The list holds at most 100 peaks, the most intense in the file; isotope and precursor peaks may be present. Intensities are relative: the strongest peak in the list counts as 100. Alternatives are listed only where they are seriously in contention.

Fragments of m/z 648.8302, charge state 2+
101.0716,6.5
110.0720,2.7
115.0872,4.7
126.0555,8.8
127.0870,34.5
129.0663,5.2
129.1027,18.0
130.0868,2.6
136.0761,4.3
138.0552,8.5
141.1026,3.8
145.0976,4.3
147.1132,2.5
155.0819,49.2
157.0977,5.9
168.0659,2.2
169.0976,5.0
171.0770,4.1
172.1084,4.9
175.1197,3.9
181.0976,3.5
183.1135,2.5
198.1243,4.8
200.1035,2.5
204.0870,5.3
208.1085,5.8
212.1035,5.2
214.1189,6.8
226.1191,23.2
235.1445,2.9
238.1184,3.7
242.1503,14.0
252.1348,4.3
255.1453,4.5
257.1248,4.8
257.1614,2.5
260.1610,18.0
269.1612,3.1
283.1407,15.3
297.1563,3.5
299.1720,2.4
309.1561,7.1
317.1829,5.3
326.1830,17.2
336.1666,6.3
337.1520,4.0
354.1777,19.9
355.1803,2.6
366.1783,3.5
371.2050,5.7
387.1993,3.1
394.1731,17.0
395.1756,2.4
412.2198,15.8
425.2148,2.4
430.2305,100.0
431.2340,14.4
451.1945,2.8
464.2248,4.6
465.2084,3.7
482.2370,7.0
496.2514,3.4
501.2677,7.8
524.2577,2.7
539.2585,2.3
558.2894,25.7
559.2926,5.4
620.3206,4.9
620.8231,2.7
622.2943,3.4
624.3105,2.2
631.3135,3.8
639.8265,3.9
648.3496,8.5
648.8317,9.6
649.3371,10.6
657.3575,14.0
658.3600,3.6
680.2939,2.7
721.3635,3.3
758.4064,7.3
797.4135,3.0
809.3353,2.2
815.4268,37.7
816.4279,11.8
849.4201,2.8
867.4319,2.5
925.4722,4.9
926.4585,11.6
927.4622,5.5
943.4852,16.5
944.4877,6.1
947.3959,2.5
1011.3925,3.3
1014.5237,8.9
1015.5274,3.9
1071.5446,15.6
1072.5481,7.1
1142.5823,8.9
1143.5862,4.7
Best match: GPAGAQGTVGAP(+15.99)GP(+15.99)K
Certainty: 75%
Other contenders: none
Neutral mass: 1295.646 Da
Ion assignments: 430.2305: y4, 155.0819: b2, 815.4268: y9, 127.0870: a2, 558.2894: y6, 226.1191: b3, 354.1777: b5, 129.1027: y1-H2O, 260.1610: y2, 326.1830: a5, 943.4852: y10, 412.2198: y4-H2O, 1071.5446: y12, 283.1407: b4, 431.2340: y4 iso1, 242.1503: y2-H2O, 657.3575: y7, 816.4279: y9 iso1, 926.4585: y10-NH3, 649.3371: p++ iso1, 648.8317: p++, 1014.5237: y11, 1142.5823: y13, 501.2677: y5, 758.4064: y8, 1072.5481: y12 iso1, 482.2370: b6, 101.0716: imm. Q, 336.1666: b5-H2O, 944.4877: y10 iso1, 157.0977: internal VG, 208.1085: b3-H2O, 927.4622: y10-NH3 iso1, 559.2926: y6 iso1, 317.1829: y3, 129.0663: internal AG, 169.0976: internal PA, 172.1084: internal AQ-CO, 620.3206: y14++, 925.4722: y10-H2O, 257.1248: internal GAQ, 198.1243: a3, 1143.5862: y13 iso1, 464.2248: b6-H2O, 255.1453: a4, 171.0770: internal P(+15.99)G, 1015.5274: y11 iso1, 639.8265: p-H2O++, 141.1026: internal PA-CO, 465.2084: b6-NH3, 658.3600: y7 iso1, 297.1563: internal PAGA, 622.2943: b8-H2O, 721.3635: b9-H2O, 797.4135: y9-H2O, 849.4201: b11-H2O, 620.8231: y14++ iso1, 130.0868: y1-NH3, 355.1803: b5 iso1, 867.4319: b11, 147.1132: y1, 200.1035: internal AQ, 299.1720: y3-H2O, 425.2148: internal PAGAQ, 539.2585: b7

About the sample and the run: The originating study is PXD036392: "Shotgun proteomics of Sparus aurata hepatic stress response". Sampled organism(s): Sparus aurata. The digestion used trypsin. Instrument of acquisition: Q Exactive.